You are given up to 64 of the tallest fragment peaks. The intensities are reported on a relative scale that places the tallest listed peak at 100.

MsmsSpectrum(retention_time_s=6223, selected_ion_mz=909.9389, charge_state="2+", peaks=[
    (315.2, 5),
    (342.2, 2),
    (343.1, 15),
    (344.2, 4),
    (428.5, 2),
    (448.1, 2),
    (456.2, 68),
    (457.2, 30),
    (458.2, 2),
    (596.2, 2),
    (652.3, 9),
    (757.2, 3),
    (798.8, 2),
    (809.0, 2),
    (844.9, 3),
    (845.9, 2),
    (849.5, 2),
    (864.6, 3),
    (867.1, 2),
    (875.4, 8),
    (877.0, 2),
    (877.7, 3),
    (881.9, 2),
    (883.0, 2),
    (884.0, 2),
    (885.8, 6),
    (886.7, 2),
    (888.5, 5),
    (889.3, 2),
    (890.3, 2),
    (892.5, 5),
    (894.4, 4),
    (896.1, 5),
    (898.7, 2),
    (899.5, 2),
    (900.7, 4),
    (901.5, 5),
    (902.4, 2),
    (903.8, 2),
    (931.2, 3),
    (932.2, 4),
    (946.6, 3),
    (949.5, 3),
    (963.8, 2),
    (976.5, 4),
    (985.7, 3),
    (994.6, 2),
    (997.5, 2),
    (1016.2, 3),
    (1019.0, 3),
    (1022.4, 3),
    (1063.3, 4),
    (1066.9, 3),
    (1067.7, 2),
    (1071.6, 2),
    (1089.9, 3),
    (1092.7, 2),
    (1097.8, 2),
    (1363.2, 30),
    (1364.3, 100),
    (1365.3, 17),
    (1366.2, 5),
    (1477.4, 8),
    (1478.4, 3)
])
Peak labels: no ion series assigned
Assignment: unidentified
Neutral mass: 1817.863 Da

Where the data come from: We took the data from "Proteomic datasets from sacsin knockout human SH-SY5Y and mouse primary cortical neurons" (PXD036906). The sample is from Mus musculus. Peptides were generated by digestion with trypsin. The fragments were produced by CID. Fragment tolerance: 0.5 m/z.